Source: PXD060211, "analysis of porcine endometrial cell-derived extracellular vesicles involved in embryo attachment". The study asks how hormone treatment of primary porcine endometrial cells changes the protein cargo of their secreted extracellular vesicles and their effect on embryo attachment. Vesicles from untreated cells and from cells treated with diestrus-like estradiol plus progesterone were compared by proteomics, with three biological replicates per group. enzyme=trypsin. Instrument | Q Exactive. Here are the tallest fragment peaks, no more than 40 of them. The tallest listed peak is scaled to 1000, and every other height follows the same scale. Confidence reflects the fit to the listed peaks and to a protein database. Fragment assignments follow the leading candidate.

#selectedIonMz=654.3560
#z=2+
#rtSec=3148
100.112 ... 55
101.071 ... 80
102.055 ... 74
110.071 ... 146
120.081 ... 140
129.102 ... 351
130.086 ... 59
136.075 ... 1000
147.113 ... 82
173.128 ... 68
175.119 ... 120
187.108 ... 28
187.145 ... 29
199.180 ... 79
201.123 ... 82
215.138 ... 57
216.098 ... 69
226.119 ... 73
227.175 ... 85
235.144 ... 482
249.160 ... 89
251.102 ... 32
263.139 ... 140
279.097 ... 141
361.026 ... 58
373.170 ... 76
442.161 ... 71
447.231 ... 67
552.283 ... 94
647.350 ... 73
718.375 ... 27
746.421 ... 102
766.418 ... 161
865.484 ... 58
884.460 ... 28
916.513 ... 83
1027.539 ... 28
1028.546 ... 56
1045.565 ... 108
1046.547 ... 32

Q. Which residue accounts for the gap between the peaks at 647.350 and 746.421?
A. A difference of 99.071 is observed; it matches valine (V), residue mass 99.068.

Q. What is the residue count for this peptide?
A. Its length is 11 residues.

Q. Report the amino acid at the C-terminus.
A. Residue: lysine (K).

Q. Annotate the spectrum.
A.
147.113,y1 +K
447.231,y3 +HY
647.350,y5 +SL
746.421,y6 +V
1045.565,y9 +EGI
263.139,b2 +YV
129.102,y1-18
130.086,y1-17
1028.546,y9-17
235.144,a2
173.128,internal SL-28
187.108,internal VS
201.123,internal SL
102.055,immonium E
110.071,immonium H
136.075,immonium Y

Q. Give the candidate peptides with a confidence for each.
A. {"YVEGIVSLHYK": "99%"}